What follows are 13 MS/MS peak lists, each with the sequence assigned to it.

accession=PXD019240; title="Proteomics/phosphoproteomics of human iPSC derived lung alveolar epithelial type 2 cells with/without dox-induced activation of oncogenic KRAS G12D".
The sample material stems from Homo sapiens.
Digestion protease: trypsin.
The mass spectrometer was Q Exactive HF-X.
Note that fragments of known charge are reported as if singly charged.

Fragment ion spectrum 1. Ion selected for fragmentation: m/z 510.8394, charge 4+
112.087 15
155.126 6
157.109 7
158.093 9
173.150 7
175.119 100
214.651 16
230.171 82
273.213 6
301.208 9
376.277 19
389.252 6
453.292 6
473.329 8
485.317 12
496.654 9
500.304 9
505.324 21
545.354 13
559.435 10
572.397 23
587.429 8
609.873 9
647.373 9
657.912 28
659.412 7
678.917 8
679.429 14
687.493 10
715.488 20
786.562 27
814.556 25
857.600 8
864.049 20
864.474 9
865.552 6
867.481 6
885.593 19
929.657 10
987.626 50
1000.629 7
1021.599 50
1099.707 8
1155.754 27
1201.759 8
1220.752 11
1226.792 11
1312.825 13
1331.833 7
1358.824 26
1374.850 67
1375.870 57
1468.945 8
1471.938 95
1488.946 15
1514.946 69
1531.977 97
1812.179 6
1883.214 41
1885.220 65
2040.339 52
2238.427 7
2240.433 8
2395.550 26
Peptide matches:
#1 (+229.16)-K(+229.16)QVAPEK(+229.16)PVK(+229.16) (secure)
Modified residues: a TMT 6/10/11-plex tag on the N-terminus, a TMT 6/10/11-plex tag on K1, a TMT 6/10/11-plex tag on K7 and a TMT 6/10/11-plex tag on K10
Monoisotopic mass: 2039.3278 Da
Intensity explained: 25%
Bonds covered: 7 of 9
Source protein: Activated RNA polymerase II transcriptional coactivator p15 (SUB1, P53999)
Protein's organism: Homo sapiens
Fragment assignments:
230.171	intact tag
376.277	y1
559.435	a1
572.397	y3
587.429	b1
687.493	a2
715.488	b2
786.562	a3
814.556	b3
857.600	a4
885.593	b4
929.657	y4
1155.754	y6
1226.792	y7
1468.945	b7
2040.339	precursor

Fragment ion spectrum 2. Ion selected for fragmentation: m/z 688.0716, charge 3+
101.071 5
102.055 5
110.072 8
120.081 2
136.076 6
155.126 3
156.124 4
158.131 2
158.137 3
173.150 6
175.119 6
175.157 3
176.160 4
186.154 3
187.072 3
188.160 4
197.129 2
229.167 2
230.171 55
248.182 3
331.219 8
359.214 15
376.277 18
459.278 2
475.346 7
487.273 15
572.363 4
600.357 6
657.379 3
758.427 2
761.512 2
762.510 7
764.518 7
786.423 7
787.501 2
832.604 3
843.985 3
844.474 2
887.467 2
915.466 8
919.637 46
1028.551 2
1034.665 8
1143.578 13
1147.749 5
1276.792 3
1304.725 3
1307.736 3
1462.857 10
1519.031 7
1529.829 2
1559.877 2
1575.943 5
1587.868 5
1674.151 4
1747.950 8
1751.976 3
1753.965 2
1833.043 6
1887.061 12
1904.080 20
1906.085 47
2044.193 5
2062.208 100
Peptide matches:
#1 (+229.16)-EQLGEEIDSK(+229.16)VK(+229.16) (secure)
Modified residues: a TMT 6/10/11-plex tag on the N-terminus, a TMT 6/10/11-plex tag on K10 and a TMT 6/10/11-plex tag on K12
Monoisotopic mass: 2061.1926 Da
Intensity explained: 63%
Bonds covered: 11 of 11
Source protein: Nucleolar RNA helicase 2 (DDX21, Q9NR30)
Protein's organism: Homo sapiens
Fragment assignments:
101.071	Q immonium
102.055	E immonium
230.171	intact tag
331.219	a1
359.214	b1
376.277	y1
459.278	a2
475.346	y2
487.273	b2
572.363	a3
600.357	b3
657.379	b4
758.427	a5
786.423	b5
832.604	y3
887.467	a6
915.466	b6
919.637	y4
1028.551	b7
1034.665	y5
1143.578	b8
1147.749	y6
1276.792	y7
1462.857	y9
1559.877	a10
1575.943	y10
1587.868	b10
2062.208	precursor

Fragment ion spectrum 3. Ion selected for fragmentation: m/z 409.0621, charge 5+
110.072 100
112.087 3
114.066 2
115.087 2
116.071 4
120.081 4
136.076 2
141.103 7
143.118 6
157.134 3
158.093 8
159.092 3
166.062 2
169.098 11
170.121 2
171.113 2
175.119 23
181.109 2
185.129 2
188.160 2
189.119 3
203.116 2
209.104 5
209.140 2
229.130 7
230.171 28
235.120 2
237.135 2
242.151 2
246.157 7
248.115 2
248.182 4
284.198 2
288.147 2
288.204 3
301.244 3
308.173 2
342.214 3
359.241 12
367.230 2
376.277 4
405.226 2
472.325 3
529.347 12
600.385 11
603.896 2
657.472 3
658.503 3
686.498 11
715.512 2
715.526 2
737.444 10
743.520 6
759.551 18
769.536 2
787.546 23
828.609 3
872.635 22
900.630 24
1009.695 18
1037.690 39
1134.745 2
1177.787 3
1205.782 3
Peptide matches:
#1 (+229.16)-VK(+229.16)TLHPAVHAGILAR (secure)
Modified residues: a TMT 6/10/11-plex tag on the N-terminus and a TMT 6/10/11-plex tag on K2
Monoisotopic mass: 2040.2726 Da
Intensity explained: 88%
Bonds covered: 13 of 14
Source protein: Bifunctional purine biosynthesis protein ATIC (ATIC, P31939)
Protein's organism: Homo sapiens
Fragment assignments:
110.072	H immonium
112.087	R-NH3 immonium
141.103	internal PA-CO
143.118	internal AV-CO
157.134	internal LA-CO
158.093	y1-NH3
169.098	internal PA
171.113	internal AV
175.119	y1
181.109	internal HA-CO
185.129	internal LA
209.104	internal HA
209.140	internal VH-CO
229.130	y2-NH3
230.171	intact tag
235.120	internal HP
237.135	internal VH
242.151	internal AGI
246.157	y2
284.198	internal GIL
301.244	a1
308.173	internal AVH
342.214	y3-NH3
359.241	y3
405.226	internal HPAV
472.325	y4
529.347	y5
600.385	y6
658.503	a2
686.498	b2
737.444	y7
759.551	a3
769.536	b3-H2O
787.546	b3
872.635	a4
900.630	b4
1009.695	a5
1037.690	b5
1134.745	b6
1177.787	a7
1205.782	b7

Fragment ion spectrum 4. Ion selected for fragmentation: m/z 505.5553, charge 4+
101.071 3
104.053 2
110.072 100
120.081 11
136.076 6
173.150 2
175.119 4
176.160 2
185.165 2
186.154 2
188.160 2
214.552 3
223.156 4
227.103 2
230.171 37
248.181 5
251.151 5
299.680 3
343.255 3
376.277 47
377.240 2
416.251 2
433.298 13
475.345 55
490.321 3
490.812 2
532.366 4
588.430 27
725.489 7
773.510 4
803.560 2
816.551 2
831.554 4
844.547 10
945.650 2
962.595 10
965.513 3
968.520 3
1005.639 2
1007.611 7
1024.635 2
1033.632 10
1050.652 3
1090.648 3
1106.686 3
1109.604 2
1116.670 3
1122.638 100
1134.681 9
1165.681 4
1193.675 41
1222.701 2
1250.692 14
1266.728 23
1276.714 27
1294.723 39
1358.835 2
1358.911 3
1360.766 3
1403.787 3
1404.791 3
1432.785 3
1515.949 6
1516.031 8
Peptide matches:
#1 (+229.16)-WK(+229.16)AYDATHLVK(+229.16) (secure)
Modified residues: a TMT 6/10/11-plex tag on the N-terminus, a TMT 6/10/11-plex tag on K2 and a TMT 6/10/11-plex tag on K11
Monoisotopic mass: 2018.1922 Da
Intensity explained: 75%
Bonds covered: 10 of 10
Source protein: S-formylglutathione hydrolase (ESD, P10768)
Protein's organism: Homo sapiens
Fragment assignments:
110.072	H immonium
136.076	Y immonium
223.156	internal HL-CO
230.171	intact tag
251.151	internal HL
376.277	y1
416.251	b1
475.345	y2
588.430	y3
725.489	y4
773.510	b2
816.551	a3
844.547	b3
1007.611	b4
1122.638	b5
1165.681	a6
1193.675	b6
1266.728	a7
1276.714	b7-H2O
1294.723	b7

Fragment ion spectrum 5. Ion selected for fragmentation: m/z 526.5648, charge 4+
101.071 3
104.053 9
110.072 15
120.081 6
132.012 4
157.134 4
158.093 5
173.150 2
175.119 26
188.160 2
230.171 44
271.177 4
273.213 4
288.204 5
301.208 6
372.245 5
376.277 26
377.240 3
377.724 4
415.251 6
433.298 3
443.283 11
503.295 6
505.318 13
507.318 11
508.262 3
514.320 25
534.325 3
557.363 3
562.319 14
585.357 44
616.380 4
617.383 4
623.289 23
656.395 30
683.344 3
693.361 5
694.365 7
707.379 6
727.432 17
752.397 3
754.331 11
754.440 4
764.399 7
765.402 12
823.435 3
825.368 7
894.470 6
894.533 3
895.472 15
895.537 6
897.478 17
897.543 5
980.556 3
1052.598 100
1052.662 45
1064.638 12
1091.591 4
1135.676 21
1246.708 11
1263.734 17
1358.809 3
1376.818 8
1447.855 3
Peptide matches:
#1 (+229.16)-AAAAAAALQAK(+229.16)SDEK(+229.16) (secure)
Modified residues: a TMT 6/10/11-plex tag on the N-terminus, a TMT 6/10/11-plex tag on K11 and a TMT 6/10/11-plex tag on K15
Monoisotopic mass: 2102.2304 Da
Intensity explained: 42%
Bonds covered: 13 of 14
Source protein: Large ribosomal subunit protein uL4 (RPL4, P36578)
Protein's organism: Homo sapiens
Fragment assignments:
101.071	Q immonium
230.171	intact tag
273.213	a1
301.208	b1
372.245	b2
376.277	y1
443.283	b3
505.318	y2
514.320	b4
557.363	a5
585.357	b5
656.395	b6
707.379	y4
727.432	b7
1064.638	y5
1135.676	y6
1246.708	y7-NH3
1263.734	y7
1358.809	y8-H2O
1376.818	y8
1447.855	y9

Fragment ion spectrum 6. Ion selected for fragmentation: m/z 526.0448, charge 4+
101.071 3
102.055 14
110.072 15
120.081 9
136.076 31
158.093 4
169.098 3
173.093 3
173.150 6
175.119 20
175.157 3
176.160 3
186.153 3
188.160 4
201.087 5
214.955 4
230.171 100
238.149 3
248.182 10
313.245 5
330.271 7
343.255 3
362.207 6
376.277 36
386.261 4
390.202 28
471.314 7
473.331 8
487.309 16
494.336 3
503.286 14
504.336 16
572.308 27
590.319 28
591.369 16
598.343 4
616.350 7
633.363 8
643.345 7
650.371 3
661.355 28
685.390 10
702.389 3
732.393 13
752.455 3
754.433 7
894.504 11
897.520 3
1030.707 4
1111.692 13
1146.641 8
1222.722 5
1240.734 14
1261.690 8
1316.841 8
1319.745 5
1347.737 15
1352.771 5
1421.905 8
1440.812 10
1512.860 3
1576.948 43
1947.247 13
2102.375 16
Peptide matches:
#1 (+229.16)-C(+57.02)LSAAEEK(+229.16)YSQK(+229.16) (secure)
Modified residues: a TMT 6/10/11-plex tag on the N-terminus, carbamidomethylation on C1, a TMT 6/10/11-plex tag on K8 and a TMT 6/10/11-plex tag on K12
Monoisotopic mass: 2100.1494 Da
Intensity explained: 65%
Bonds covered: 11 of 11
Fragment assignments:
101.071	Q immonium
102.055	E immonium
136.076	Y immonium
173.093	internal AE-CO
201.087	internal AE
230.171	intact tag
362.207	a1
376.277	y1
390.202	b1
487.309	y2-NH3
503.286	b2
504.336	y2
572.308	b3-H2O
590.319	b3
591.369	y3
598.343	internal EEK(+229.16)-H2O
616.350	internal EEK(+229.16)
633.363	a4
643.345	b4-H2O
650.371	internal EK(+229.16)Y
661.355	b4
685.390	y7^2
732.393	b5
754.433	y4
1111.692	y5
1222.722	y6-H2O
1240.734	y6
1319.745	a8
1347.737	b8
1440.812	y8

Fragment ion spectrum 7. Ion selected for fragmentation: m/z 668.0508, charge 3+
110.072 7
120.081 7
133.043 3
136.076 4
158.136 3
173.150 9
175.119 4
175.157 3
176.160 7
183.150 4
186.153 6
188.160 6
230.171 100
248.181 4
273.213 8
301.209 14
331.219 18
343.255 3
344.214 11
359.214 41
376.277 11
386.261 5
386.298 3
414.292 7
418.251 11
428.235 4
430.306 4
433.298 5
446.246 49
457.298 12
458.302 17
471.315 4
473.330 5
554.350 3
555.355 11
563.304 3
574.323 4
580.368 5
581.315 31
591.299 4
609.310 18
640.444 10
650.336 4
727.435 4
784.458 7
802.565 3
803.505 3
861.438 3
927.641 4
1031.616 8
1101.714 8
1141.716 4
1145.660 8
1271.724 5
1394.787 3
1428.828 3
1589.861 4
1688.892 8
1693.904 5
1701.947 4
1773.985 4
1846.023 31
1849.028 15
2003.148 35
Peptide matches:
#1 (+229.16)-ALC(+57.02)TGEK(+229.16)GFGFK(+229.16) (probable)
Modified residues: a TMT 6/10/11-plex tag on the N-terminus, carbamidomethylation on C3, a TMT 6/10/11-plex tag on K7 and a TMT 6/10/11-plex tag on K12
Monoisotopic mass: 2001.1326 Da
Intensity explained: 28%
Bonds covered: 8 of 11
Source protein: E3 SUMO-protein ligase RanBP2 (RANBP2, P49792)
Protein's organism: Homo sapiens
Fragment assignments:
120.081	F immonium
133.043	C(cam) immonium
230.171	intact tag
273.213	a1
301.209	b1
376.277	y1
386.298	a2
414.292	b2
574.323	b3
580.368	y3
727.435	y4
784.458	y5
861.438	b6
1141.716	y6
1428.828	y9
1701.947	y11

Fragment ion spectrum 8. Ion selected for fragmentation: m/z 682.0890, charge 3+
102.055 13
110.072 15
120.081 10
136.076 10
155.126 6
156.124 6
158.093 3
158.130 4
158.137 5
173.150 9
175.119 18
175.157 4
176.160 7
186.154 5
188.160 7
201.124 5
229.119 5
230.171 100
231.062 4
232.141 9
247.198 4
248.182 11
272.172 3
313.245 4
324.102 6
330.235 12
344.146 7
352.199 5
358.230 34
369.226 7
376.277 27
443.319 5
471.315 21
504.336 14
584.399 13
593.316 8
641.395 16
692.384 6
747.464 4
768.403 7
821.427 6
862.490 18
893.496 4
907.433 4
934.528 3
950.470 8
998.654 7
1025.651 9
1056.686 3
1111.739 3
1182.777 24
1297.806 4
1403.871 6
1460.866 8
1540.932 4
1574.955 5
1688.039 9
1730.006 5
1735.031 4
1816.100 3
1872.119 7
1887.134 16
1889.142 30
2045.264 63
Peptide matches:
#1 (+229.16)-QLLYDAIK(+229.16)HQK(+229.16) (secure)
Modified residues: a TMT 6/10/11-plex tag on the N-terminus, a TMT 6/10/11-plex tag on K8 and a TMT 6/10/11-plex tag on K11
Monoisotopic mass: 2043.2449 Da
Intensity explained: 48%
Bonds covered: 10 of 10
Source protein: UDP-glucose:glycoprotein glucosyltransferase 1 (UGGT1, Q9NYU2)
Protein's organism: Homo sapiens
Fragment assignments:
110.072	H immonium
136.076	Y immonium
230.171	intact tag
330.235	a1
358.230	b1
376.277	y1
443.319	a2
471.315	b2
504.336	y2
584.399	b3
641.395	y3
747.464	b4
862.490	b5
998.654	y4
1111.739	y5
1182.777	y6
1297.806	y7
1403.871	b8
1460.866	y8
1540.932	b9

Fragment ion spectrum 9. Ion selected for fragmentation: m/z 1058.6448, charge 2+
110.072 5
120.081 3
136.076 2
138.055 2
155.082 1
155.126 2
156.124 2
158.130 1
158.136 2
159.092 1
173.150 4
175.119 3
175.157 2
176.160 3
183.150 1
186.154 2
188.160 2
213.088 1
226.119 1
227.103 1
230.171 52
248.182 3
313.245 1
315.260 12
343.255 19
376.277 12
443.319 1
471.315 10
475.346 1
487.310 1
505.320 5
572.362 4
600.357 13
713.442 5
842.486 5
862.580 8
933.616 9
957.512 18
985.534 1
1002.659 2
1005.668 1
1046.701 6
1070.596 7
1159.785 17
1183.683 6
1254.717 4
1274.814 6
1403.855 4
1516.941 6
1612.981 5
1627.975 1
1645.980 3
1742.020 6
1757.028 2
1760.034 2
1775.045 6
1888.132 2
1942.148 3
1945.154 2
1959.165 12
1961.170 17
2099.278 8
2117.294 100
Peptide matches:
#1 (+229.16)-IQELEDLLAK(+229.16)EK(+229.16) (secure)
Modified residues: a TMT 6/10/11-plex tag on the N-terminus, a TMT 6/10/11-plex tag on K10 and a TMT 6/10/11-plex tag on K12
Monoisotopic mass: 2115.2760 Da
Intensity explained: 53%
Bonds covered: 11 of 11
Source protein: Lamin-B1 (LMNB1, P20700)
Protein's organism: Homo sapiens
Fragment assignments:
230.171	intact tag
315.260	a1
343.255	b1
376.277	y1
443.319	a2
471.315	b2
487.310	y2-H2O
505.320	y2
572.362	a3
600.357	b3
713.442	b4
842.486	b5
862.580	y3
933.616	y4
957.512	b6
1046.701	y5
1070.596	b7
1159.785	y6
1183.683	b8
1254.717	b9
1274.814	y7
1403.855	y8
1516.941	y9
1627.975	y10-H2O
1645.980	y10
1757.028	y11-NH3

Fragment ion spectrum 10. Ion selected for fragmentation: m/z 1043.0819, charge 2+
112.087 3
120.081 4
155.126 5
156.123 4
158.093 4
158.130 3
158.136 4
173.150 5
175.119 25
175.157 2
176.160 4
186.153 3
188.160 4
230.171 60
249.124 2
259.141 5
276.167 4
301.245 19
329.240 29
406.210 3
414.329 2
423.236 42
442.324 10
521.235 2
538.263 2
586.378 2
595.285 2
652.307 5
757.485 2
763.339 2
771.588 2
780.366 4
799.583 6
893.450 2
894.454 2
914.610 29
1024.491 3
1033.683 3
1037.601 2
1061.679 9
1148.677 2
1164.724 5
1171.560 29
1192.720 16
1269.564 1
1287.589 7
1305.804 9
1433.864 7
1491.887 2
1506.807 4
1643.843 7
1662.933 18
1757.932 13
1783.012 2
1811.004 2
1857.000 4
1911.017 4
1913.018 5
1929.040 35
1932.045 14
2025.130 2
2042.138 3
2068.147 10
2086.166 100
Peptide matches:
#1 (+229.16)-VIK(+229.16)DFMIQGGDFTR (secure)
Modified residues: a TMT 6/10/11-plex tag on the N-terminus and a TMT 6/10/11-plex tag on K3
Monoisotopic mass: 2084.1494 Da
Intensity explained: 60%
Bonds covered: 13 of 13
Source protein: Peptidyl-prolyl cis-trans isomerase B (PPIB, P23284)
Protein's organism: Homo sapiens
Fragment assignments:
112.087	R-NH3 immonium
120.081	F immonium
158.093	y1-NH3
175.119	y1
230.171	intact tag
249.124	internal FT
259.141	y2-NH3
276.167	y2
301.245	a1
329.240	b1
406.210	y3-NH3
414.329	a2
423.236	y3
442.324	b2
521.235	y4-NH3
538.263	y4
586.378	internal IK(+229.16)D
595.285	y5
652.307	y6
763.339	y7-NH3
771.588	a3
780.366	y7
799.583	b3
893.450	y8
914.610	b4
1024.491	y9
1033.683	a5
1061.679	b5
1164.724	a6
1171.560	y10
1192.720	b6
1269.564	y11-NH3
1305.804	b7
1433.864	b8
1643.843	y12
1662.933	b11

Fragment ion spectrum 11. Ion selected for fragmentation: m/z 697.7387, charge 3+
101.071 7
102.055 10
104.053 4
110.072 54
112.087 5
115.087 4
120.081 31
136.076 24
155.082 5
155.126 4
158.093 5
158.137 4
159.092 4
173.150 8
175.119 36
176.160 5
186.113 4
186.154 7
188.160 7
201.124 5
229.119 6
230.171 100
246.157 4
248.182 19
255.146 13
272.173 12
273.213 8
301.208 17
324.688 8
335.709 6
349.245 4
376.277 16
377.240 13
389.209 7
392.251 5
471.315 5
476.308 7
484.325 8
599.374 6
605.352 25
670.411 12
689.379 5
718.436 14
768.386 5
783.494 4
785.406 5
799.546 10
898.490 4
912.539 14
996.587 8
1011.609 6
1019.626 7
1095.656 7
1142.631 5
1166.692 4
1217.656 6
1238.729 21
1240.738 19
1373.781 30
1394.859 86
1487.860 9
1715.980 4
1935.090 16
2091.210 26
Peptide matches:
#1 (+229.16)-FVELPGAEMGK(+229.16)VTVR (probable)
Modified residues: a TMT 6/10/11-plex tag on the N-terminus and a TMT 6/10/11-plex tag on K11
Monoisotopic mass: 2090.1964 Da
Intensity explained: 37%
Bonds covered: 6 of 14
Source protein: Bifunctional glutamate/proline--tRNA ligase (EPRS1, P07814)
Protein's organism: Homo sapiens
Fragment assignments:
102.055	E immonium
104.053	M immonium
112.087	R-NH3 immonium
120.081	F immonium
158.093	y1-NH3
175.119	y1
230.171	intact tag
349.245	a1
377.240	b1
476.308	b2
605.352	b3
718.436	b4
1019.626	y7
1373.781	y11
2091.210	precursor

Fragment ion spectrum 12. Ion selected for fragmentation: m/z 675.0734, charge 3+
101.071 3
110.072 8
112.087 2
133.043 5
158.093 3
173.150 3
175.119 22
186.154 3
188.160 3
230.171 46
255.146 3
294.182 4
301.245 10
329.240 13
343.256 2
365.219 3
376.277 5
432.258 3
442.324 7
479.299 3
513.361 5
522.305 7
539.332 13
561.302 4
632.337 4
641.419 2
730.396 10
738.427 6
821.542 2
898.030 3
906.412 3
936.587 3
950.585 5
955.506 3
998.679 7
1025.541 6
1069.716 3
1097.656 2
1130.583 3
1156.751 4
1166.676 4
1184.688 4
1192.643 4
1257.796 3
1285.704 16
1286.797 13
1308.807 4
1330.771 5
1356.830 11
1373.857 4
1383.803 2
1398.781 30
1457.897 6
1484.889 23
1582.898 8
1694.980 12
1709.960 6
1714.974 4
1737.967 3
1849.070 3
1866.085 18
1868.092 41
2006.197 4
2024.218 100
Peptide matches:
#1 (+229.16)-VLAQK(+229.16)ASEAQPPVAR (secure)
Modified residues: a TMT 6/10/11-plex tag on the N-terminus and a TMT 6/10/11-plex tag on K5
Monoisotopic mass: 2022.1992 Da
Intensity explained: 37%
Bonds covered: 11 of 14
Source protein: Treacle protein (TCOF1, Q13428)
Protein's organism: Homo sapiens
Fragment assignments:
101.071	Q immonium
112.087	R-NH3 immonium
158.093	y1-NH3
175.119	y1
230.171	intact tag
294.182	internal PPV
301.245	a1
329.240	b1
365.219	internal PPVA
442.324	b2
513.361	b3
522.305	y5-NH3
539.332	y5
641.419	b4
738.427	y7
998.679	b5
1025.541	y10
1069.716	b6
1156.751	b7
1356.830	b9
1484.889	b10
1694.980	y14

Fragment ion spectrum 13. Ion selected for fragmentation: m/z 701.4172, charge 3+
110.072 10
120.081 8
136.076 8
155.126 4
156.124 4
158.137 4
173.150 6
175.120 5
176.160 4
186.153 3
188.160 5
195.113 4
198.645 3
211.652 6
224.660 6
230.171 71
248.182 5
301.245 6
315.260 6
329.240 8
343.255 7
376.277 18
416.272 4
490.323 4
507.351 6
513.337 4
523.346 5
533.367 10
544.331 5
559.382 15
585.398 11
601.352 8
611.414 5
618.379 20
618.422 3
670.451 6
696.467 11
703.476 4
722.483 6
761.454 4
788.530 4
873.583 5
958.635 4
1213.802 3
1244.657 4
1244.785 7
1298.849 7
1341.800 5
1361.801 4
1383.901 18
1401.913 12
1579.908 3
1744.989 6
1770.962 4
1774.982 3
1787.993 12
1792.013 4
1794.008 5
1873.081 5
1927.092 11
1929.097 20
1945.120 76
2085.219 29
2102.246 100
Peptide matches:
#1 (+229.16)-IFRDEGGK(+229.16)AFFK(+229.16) (probable)
Modified residues: a TMT 6/10/11-plex tag on the N-terminus, a TMT 6/10/11-plex tag on K8 and a TMT 6/10/11-plex tag on K12
Monoisotopic mass: 2101.2293 Da
Intensity explained: 34%
Bonds covered: 6 of 11
Source protein: ADP/ATP translocase 3 (SLC25A6, P12236)
Protein's organism: Homo sapiens
Fragment assignments:
120.081	F immonium
230.171	intact tag
315.260	a1
343.255	b1
376.277	y1
490.323	b2
523.346	y2
761.454	b4
1341.800	y8
1361.801	b8
1579.908	b10
2102.246	precursor